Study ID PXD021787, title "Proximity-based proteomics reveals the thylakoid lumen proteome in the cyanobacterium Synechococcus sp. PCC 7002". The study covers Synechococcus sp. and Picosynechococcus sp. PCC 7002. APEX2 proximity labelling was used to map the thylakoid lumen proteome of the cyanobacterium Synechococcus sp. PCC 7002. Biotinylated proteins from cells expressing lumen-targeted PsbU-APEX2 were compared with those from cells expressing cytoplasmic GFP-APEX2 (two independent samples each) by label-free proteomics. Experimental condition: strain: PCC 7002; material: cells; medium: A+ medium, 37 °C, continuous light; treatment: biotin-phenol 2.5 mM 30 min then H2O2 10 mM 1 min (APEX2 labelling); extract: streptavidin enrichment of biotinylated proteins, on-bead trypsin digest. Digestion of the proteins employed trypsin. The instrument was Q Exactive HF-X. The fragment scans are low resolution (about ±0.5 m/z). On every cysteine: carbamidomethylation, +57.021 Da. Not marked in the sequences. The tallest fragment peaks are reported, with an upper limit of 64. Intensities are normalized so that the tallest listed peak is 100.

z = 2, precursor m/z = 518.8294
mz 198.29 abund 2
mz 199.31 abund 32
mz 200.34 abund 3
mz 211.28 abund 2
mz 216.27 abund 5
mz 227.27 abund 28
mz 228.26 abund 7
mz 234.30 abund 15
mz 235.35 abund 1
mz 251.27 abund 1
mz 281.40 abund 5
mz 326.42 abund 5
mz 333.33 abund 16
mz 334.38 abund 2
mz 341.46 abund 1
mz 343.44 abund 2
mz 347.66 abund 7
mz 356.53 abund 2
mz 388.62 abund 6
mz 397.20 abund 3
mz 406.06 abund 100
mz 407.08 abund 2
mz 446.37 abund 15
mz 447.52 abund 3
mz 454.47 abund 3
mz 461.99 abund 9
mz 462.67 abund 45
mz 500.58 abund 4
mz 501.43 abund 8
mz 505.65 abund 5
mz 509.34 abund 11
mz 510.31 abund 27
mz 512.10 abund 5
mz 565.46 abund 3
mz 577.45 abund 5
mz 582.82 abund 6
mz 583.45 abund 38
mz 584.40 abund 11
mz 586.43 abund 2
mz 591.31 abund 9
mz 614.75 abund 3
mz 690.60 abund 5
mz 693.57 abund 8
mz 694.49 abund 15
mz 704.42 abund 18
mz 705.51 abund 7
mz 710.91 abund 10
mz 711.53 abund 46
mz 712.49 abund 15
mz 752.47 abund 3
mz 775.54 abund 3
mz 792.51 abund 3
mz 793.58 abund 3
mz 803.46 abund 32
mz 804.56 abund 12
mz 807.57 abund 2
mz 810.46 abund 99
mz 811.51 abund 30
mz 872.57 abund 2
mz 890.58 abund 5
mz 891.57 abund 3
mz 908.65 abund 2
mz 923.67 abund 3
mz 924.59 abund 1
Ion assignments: 199.31 a2; 216.27 y2-H2O; 227.27 b2; 234.30 y2; 326.42 b3; 333.33 y3; 406.06 y7^2; 446.37 y4; 447.52 y4+i; 454.47 b4; 462.67 y8^2; 565.46 y5-H2O; 583.45 y5; 584.40 y5+i; 591.31 b5; 693.57 y6-H2O; 694.49 y6-NH3; 704.42 b6; 705.51 b6+i; 711.53 y6; 712.49 y6+i; 792.51 y7-H2O; 803.46 b7; 804.56 b7+i; 810.46 y7; 811.51 y7+i; 872.57 b8-H2O; 890.58 b8; 891.57 b8+i; 923.67 y8; 924.59 y8+i
Suggested sequence: LLVQHLVSK [0.99]
Theoretical neutral mass: 1035.6441 Da
Precursor error: +0.2 ppm
Bonds covered: 8 of 8
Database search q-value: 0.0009
Measured neutral mass: 1035.644 Da
Residues the ladder does not order: none